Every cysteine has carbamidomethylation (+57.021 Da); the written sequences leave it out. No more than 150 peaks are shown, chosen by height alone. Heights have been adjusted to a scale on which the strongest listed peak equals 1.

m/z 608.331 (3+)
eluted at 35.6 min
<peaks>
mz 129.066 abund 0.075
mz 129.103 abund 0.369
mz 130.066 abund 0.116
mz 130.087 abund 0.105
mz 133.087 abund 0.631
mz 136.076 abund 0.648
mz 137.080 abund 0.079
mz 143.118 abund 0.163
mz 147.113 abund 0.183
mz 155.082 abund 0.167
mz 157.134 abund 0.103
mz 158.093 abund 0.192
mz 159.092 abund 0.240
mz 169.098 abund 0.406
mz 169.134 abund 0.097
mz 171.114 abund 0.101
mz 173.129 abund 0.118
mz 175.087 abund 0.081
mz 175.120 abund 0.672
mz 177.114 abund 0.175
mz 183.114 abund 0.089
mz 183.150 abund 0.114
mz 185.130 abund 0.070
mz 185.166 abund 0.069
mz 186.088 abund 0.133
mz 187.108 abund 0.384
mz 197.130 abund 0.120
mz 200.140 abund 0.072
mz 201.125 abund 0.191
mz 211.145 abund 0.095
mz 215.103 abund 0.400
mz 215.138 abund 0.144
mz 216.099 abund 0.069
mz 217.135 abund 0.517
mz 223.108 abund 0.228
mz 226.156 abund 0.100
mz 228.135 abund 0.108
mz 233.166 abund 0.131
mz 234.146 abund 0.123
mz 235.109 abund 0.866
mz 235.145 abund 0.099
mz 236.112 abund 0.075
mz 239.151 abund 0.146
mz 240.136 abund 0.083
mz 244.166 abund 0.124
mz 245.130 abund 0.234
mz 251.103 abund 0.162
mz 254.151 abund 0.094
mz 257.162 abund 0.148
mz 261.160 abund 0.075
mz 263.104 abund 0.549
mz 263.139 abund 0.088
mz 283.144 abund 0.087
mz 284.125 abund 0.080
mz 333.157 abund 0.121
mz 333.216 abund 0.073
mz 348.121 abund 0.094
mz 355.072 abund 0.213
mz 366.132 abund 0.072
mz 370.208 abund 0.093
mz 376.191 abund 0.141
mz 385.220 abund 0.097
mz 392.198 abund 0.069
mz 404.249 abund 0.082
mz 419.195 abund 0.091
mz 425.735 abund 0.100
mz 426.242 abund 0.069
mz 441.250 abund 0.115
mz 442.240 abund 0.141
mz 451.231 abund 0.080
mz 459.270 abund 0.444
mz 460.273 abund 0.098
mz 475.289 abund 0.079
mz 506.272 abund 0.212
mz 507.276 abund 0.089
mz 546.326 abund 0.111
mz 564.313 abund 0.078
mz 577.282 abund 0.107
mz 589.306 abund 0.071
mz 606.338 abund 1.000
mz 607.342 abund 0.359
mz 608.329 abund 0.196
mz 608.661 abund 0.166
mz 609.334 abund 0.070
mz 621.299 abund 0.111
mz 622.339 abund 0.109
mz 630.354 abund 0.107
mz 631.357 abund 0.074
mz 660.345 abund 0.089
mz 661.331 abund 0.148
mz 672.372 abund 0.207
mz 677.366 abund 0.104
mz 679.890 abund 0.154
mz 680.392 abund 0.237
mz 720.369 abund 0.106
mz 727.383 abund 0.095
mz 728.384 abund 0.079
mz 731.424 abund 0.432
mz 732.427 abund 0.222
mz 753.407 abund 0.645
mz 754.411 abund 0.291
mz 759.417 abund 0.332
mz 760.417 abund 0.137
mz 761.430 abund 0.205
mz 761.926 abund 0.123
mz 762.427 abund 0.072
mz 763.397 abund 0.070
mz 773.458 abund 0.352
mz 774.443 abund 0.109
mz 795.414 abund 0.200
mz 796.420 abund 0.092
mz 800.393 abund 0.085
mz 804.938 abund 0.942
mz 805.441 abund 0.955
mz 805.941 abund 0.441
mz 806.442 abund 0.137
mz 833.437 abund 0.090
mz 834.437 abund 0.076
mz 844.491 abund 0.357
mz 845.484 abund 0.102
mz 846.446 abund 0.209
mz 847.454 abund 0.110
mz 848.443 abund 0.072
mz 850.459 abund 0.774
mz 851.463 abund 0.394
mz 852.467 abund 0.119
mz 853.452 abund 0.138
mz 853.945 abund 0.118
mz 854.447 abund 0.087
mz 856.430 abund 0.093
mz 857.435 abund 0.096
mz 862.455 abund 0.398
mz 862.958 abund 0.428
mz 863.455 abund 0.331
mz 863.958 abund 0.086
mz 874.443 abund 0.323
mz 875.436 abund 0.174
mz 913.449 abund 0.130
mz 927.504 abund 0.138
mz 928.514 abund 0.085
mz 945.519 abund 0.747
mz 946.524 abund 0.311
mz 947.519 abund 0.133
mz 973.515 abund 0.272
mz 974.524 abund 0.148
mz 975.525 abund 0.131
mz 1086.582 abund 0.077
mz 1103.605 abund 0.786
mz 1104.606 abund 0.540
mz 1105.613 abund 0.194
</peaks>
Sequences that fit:
1. VDSYVRPGVPFFGQVR - 99%
Theoretical neutral mass: 1821.9526 Da | Explained intensity: 62% | Backbone bonds with an ion: 12 of 15 | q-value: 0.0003 | Measured neutral mass: 1821.971 Da
Peak identities: {"175.120": "y(1)", "459.270": "y(4)", "606.338": "y(5)", "753.407": "y(6)", "850.459": "y(7)", "425.735": "y(7)(2+)", "1103.605": "y(10)", "630.354": "y(11)(2+)", "679.890": "y(12)(2+)", "761.430": "y(13)(2+)", "804.938": "y(14)(2+)", "862.455": "y(15)(2+)", "215.103": "b(2)", "720.369": "b(6)", "874.443": "b(8)", "973.515": "b(9)", "158.093": "y(1)-17", "257.162": "y(2)-17", "385.220": "y(3)-17", "442.240": "y(4)-17", "589.306": "y(5)-17", "833.437": "y(7)-17", "1086.582": "y(10)-17", "853.452": "y(15)-18(2+)", "284.125": "b(3)-18", "800.393": "b(7)-17", "856.430": "b(8)-18", "187.108": "a(2)", "846.446": "a(8)", "945.519": "a(9)", "608.329": "prec(3+)", "155.082": "internal PG", "169.134": "internal VP-28", "186.088": "internal GQ", "197.130": "internal VP", "200.140": "internal QV-28", "217.135": "internal PF-28", "223.108": "internal SY-28", "228.135": "internal QV", "235.145": "internal YV-28", "245.130": "internal PF", "251.103": "internal SY", "254.151": "internal PGV", "263.139": "internal YV", "333.157": "internal FGQ", "348.121": "internal DSY-18", "366.132": "internal DSY", "392.198": "internal PFF", "506.272": "internal SYVR", "577.282": "internal PFFGQ", "136.076": "immonium Y", "137.080": "immonium Y iso1", "460.273": "y(4) iso1", "507.276": "internal SYVR iso1", "607.342": "y(5) iso1", "608.661": "prec(3+) iso1", "680.392": "y(12)(2+) iso1", "754.411": "y(6) iso1", "761.926": "y(13)(2+) iso1", "762.427": "y(13)(2+) iso2", "805.441": "y(14)(2+) iso1", "805.941": "y(14)(2+) iso2", "806.442": "y(14)(2+) iso3", "834.437": "y(7)-17 iso1", "847.454": "a(8) iso1", "851.463": "y(7) iso1", "852.467": "y(7) iso2", "857.435": "b(8)-18 iso1", "862.958": "y(15)(2+) iso1", "863.455": "y(15)(2+) iso2", "863.958": "y(15)(2+) iso3", "946.524": "a(9) iso1", "974.524": "b(9) iso1", "975.525": "b(9) iso2", "1104.606": "y(10) iso1", "1105.613": "y(10) iso2"}

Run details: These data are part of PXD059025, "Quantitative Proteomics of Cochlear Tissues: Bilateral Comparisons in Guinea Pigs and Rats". Species listed for the study: Rattus norvegicus and Cavia porcellus. Experimental condition: run type: fraction series; material: cochlea (whole tissue); health: healthy; extract: SDS-PAGE in-gel trypsin digest; fraction: gel slice 2. Digestion protease: trypsin. Which instrument and fragmentation? Q Exactive and HCD.